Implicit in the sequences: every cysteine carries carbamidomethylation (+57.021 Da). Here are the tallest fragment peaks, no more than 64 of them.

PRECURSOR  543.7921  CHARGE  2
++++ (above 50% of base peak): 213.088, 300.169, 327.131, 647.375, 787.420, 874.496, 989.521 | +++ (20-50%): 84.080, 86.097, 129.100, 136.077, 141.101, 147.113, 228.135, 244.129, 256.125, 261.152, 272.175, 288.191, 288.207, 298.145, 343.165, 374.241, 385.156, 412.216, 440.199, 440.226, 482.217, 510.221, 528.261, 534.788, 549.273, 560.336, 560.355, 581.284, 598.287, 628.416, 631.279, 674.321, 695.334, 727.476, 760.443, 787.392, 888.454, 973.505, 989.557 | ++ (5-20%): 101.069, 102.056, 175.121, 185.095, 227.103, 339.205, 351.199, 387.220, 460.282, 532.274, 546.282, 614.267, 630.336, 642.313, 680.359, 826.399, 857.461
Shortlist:
* IWLEPCIR [firm]
Modifications: only the fixed ones
Molecular formula: C50H79N13O12S
Calculated monoisotopic mass: 1085.5692 Da
Error: +0.4 ppm
Share of listed intensity explained: 18%
Taxon: Homo sapiens
Measured neutral mass: 1085.570 Da
Order not shown by the fragments: E4-C6
Assigned peaks: immonium L/I at 86.097, immonium E at 102.056, y1 at 175.121, a2 at 272.175, y2 at 288.207, b2 at 300.169, y4-NH3 at 528.261, precursor-H2O++ at 534.788, y5 at 674.321, y6 at 787.420, y7 at 973.505

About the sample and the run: Source species: Homo sapiens. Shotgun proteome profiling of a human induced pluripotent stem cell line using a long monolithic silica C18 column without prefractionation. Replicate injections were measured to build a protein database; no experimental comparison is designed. Experimental condition: material: induced pluripotent stem cells; strain: 32R1-P32. Proteolytic enzyme: trypsin. For these measurements the instrument was TripleTOF 5600.